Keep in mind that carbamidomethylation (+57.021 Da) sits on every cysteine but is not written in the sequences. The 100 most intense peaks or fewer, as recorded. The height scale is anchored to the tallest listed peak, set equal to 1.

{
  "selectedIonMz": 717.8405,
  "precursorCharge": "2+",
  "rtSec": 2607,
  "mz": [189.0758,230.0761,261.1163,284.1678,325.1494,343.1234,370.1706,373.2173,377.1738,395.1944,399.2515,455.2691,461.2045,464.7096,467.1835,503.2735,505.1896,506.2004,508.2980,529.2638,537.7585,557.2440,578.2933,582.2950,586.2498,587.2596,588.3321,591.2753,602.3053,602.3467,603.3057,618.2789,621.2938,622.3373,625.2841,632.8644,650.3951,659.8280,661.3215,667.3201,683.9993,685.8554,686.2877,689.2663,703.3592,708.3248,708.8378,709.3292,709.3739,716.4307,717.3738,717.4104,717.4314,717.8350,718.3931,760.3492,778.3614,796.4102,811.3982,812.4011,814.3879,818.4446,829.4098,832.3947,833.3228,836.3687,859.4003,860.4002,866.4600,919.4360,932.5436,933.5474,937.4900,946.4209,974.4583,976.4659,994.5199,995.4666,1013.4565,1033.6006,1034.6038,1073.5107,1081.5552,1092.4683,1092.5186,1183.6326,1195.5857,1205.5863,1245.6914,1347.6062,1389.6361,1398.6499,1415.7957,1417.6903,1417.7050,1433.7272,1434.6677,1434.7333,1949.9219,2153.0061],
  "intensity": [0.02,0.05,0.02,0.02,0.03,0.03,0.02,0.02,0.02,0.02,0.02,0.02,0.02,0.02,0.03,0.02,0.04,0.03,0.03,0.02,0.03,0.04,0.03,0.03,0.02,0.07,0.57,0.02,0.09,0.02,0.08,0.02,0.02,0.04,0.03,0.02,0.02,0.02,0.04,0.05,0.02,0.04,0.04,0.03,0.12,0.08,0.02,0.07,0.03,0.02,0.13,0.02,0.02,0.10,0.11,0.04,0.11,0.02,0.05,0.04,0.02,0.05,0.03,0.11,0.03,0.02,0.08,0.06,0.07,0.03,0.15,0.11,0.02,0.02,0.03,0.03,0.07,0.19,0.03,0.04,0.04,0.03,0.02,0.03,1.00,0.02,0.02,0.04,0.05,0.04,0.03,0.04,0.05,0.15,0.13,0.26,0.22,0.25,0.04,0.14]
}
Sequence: DNLPYEDPSGSIK
Match confidence: 99%
Elemental formula: C62H95N15O24
Share of listed intensity explained: 38%
Cleavages seen: 6 of 12
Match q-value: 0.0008
Neutral mass: 1433.666 Da
Order not shown by the fragments: D1-N2, P8-K13
Matched peaks: 1092.52 y10 | 588.33 y6 | 1434.67 p | 995.47 y9 | 703.36 y7 | 832.39 y8 | 717.84 p++ | 230.08 b2 | 1205.59 y11 | 505.19 internal PYED | 325.15 b3-H2O | 537.76 y10-H2O++ | 586.25 b5-NH3 | 708.84 p-H2O++ | 814.39 y8-H2O

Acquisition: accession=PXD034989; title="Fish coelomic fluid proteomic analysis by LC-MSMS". Cleavage enzyme: trypsin. Mass spectrometer used: timsTOF Pro.